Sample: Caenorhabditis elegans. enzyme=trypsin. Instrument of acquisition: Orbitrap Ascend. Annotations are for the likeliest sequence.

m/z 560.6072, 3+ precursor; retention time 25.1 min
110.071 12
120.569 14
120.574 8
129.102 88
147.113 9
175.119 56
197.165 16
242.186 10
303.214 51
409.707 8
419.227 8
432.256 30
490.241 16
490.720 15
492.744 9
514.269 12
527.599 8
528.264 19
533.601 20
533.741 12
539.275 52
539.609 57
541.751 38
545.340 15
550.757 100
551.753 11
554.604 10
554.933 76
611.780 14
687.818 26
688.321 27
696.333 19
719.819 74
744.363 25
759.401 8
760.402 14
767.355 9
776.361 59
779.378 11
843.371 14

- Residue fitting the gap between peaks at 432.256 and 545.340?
  Taking the difference yields 113.084, in agreement with leucine or isoleucine (L/I), residue mass 113.084.

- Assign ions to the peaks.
  110.071 Imm-H | 175.119 y1 | 242.186 b2 | 303.214 y2 | 419.227 b7^2+ | 432.256 y3 | 490.720 y7^2+ | 492.744 b8^2+ | 539.275 p-CH4SO^3+ | 539.609 p-CH4SO^3+ isotope | 545.340 y4 | 554.604 p-H2O^3+ | 554.933 p-NH3^3+ | 611.780 y9^2+ | 687.818 y11-CH4SO^2+ | 688.321 y11-CH4SO^2+ isotope | 696.333 y5 | 719.819 y11^2+ | 744.363 y12-CH4SO^2+ | 767.355 y12-H2O^2+ | 776.361 y12^2+ | 843.371 y6

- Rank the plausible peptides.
  KLSELEHM[Oxidation]C[Trioxidation]LEKR
Match confidence: 90%

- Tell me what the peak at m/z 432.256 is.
  That's y3 at m/z 432.256, in other words the last 3 residues (EKR), charge 1+.